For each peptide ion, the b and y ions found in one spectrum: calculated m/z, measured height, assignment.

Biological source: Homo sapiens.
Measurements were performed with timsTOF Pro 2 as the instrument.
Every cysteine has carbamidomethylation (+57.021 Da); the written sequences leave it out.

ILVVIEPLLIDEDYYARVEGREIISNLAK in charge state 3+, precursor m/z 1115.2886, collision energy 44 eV
  [227.175, 66] = b2
  [326.244, 45] = b3
  [425.312, 46] = b4
  [538.396, 27] = b5
  [550.825, 57] = y10++
  [667.439, 100] = b6
  [941.513, 55] = y16++
  [990.660, 31] = b9
  [1177.603, 52] = y20++
  [1229.173, 5] = b21++
  [1339.213, 68] = y23++
  [1403.735, 27] = y24++
  [1460.277, 78] = y25++
  [1509.811, 43] = y26++
  [1559.345, 45] = y27++

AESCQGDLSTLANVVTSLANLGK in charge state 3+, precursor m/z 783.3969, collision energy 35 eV
  [502.298, 64] = y5
  [702.414, 40] = y7
  [748.257, 57] = b7
  [803.462, 57] = y8
  [861.341, 58] = b8
  [902.531, 64] = y9
  [1049.420, 100] = b10
  [1446.653, 60] = b14

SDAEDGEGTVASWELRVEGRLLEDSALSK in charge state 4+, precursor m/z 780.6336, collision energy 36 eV
  [274.103, 100] = b3
  [403.146, 75] = b4
  [505.298, 7] = y5
  [518.173, 83] = b5
  [575.194, 24] = b6
  [594.833, 20] = y11++
  [620.325, 26] = y6
  [659.354, 14] = y12++
  [704.237, 20] = b7
  [749.368, 23] = y7
  [761.258, 16] = b8
  [843.481, 17] = y15++
  [862.306, 20] = b9
  [862.452, 47] = y8
  [961.375, 34] = b10
  [1001.042, 3] = y17++
  [1032.412, 27] = b11
  [1129.611, 31] = y20++
  [1305.523, 13] = b13

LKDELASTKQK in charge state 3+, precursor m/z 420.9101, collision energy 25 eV
  [252.661, 91] = y4++
  [275.171, 85] = y2
  [504.314, 62] = y4
  [510.272, 100] = y9++
  [574.320, 59] = y10++
  [591.346, 61] = y5
  [599.340, 85] = b5
  [662.383, 70] = y6
  [858.457, 32] = b8
  [1019.537, 79] = y9

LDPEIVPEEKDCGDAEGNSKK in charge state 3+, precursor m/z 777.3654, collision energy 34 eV
  [455.214, 43] = b4
  [568.298, 89] = b5
  [662.347, 41] = y6
  [667.366, 56] = b6
  [719.317, 46] = y13++
  [733.384, 46] = y7
  [764.419, 13] = b7
  [832.365, 75] = y15++
  [881.899, 100] = y16++
  [905.432, 12] = y9
  [938.441, 47] = y17++
  [1002.963, 87] = y18++
  [1051.489, 42] = y19++
  [1065.463, 22] = y10
  [1109.002, 74] = y20++
  [1180.490, 45] = y11
  [1437.627, 15] = y13

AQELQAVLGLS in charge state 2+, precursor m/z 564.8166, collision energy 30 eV
  [276.155, 45] = y3
  [329.146, 48] = b3
  [389.239, 61] = y4
  [442.230, 61] = b4
  [559.345, 41] = y6
  [570.288, 24] = b5
  [641.325, 88] = b6
  [740.394, 83] = b7
  [800.488, 49] = y8
  [853.478, 54] = b8
  [910.499, 100] = b9
  [1023.583, 28] = b10

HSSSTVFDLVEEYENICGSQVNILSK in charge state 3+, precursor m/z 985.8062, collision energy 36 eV
  [234.145, 38] = y2
  [347.229, 100] = y3
  [431.190, 73] = b8++
  [460.313, 29] = y4
  [500.210, 33] = b5
  [537.267, 62] = b10++
  [553.287, 41] = y10++
  [574.356, 59] = y5
  [599.278, 46] = b6
  [601.788, 64] = b11++
  [609.829, 77] = y11++
  [666.309, 31] = b12++
  [666.851, 74] = y12++
  [673.424, 25] = y6
  [731.372, 52] = y13++
  [746.347, 81] = b7
  [747.841, 64] = b13++
  [801.483, 28] = y7
  [812.362, 57] = b14++
  [812.904, 38] = y14++
  [861.374, 28] = b8
  [869.384, 77] = b15++
  [877.425, 31] = y15++
  [888.515, 27] = y8
  [925.926, 71] = b16++
  [941.946, 8] = y16++
  [945.536, 29] = y9
  [974.458, 32] = b9
  [1005.941, 38] = b17++
  [1034.452, 38] = b18++
  [1048.022, 39] = y18++
  [1073.526, 51] = b10
  [1077.968, 37] = b19++
  [1105.536, 46] = y19++
  [1105.567, 37] = y10
  [1141.997, 34] = b20++
  [1191.531, 25] = b21++
  [1202.569, 22] = b11
  [1218.651, 26] = y11
  [1305.095, 41] = b23++
  [1331.611, 30] = b12
  [1332.694, 24] = y12
  [1361.637, 46] = b24++
  [1405.153, 27] = b25++
  [1461.737, 24] = y13
  [1494.675, 17] = b13
  [1623.717, 24] = b14
  [1624.800, 45] = y14

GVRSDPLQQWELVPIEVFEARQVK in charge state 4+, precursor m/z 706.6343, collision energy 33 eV
  [306.659, 67] = b6++
  [427.230, 51] = b8++
  [439.248, 62] = y7++
  [491.259, 70] = b9++
  [515.257, 48] = b5
  [530.341, 40] = y4
  [553.304, 43] = y9++
  [584.299, 64] = b10++
  [609.846, 51] = y10++
  [612.310, 100] = b6
  [648.820, 64] = b11++
  [658.372, 97] = y11++
  [707.906, 26] = y12++
  [725.394, 100] = b7
  [730.421, 37] = y6
  [764.448, 42] = y13++
  [828.970, 61] = y14++
  [853.453, 31] = b8
  [877.489, 42] = y7
  [922.009, 44] = y15++
  [976.557, 28] = y8
  [981.511, 59] = b9
  [986.039, 34] = y16++
  [1050.068, 43] = y17++
  [1105.600, 18] = y9
  [1106.610, 39] = y18++
  [1315.737, 41] = y11